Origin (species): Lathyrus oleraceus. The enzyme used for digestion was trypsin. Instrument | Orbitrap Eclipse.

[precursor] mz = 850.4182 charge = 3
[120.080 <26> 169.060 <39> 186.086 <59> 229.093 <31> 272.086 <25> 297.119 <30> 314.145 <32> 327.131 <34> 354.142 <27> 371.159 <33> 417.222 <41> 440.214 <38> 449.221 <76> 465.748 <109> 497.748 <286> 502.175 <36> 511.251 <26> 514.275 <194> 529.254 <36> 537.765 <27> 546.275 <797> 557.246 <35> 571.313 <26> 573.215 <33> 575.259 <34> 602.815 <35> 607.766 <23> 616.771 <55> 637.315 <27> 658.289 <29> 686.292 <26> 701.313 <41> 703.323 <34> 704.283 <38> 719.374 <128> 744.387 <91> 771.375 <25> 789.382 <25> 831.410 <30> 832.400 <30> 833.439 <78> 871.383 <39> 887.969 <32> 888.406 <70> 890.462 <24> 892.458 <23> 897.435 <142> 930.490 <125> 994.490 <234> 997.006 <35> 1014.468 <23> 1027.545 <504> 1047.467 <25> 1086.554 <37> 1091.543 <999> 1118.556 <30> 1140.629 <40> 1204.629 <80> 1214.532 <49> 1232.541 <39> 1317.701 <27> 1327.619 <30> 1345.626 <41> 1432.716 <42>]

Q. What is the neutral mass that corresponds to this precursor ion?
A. Neutral mass: 2548.233 Da; formula: (m/z − 1.00728) × 3.

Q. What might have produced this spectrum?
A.
1. GQQGWM[+15.9949]AIQDTLLPPPVHM[+15.9949]NQR: almost certain, 99%

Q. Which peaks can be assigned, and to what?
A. b2-NH3 (169.060) | b2 (186.086) | b3-NH3 (297.119) | b3 (314.145) | b4-NH3 (354.142) | y3 (417.222) | y7^2 (449.221) | y8-CH4SO^2 (465.748) | y8^2 (497.748) | y9-CH4SO^2 (514.275) | a5 (529.254) | y9-NH3^2 (537.765) | y9^2 (546.275) | b5 (557.246) | y10^2 (602.815) | y5-CH4SO (637.315) | y5 (701.313) | b6 (704.283) | y21^3 (831.410) | y7-CH4SO (833.439) | b8-NH3 (871.383) | y15^2 (887.969) | b8 (888.406) | y7 (897.435) | y8-CH4SO (930.490) | y8 (994.490) | y17^2 (997.006) | y9-CH4SO (1027.545) | y19-CH4SO^2 (1086.554) | y9 (1091.543) | y19^2 (1118.556) | y10-CH4SO (1140.629) | y10 (1204.629) | b11-H2O (1214.532) | b11 (1232.541) | y11 (1317.701) | b12-H2O (1327.619) | b12 (1345.626)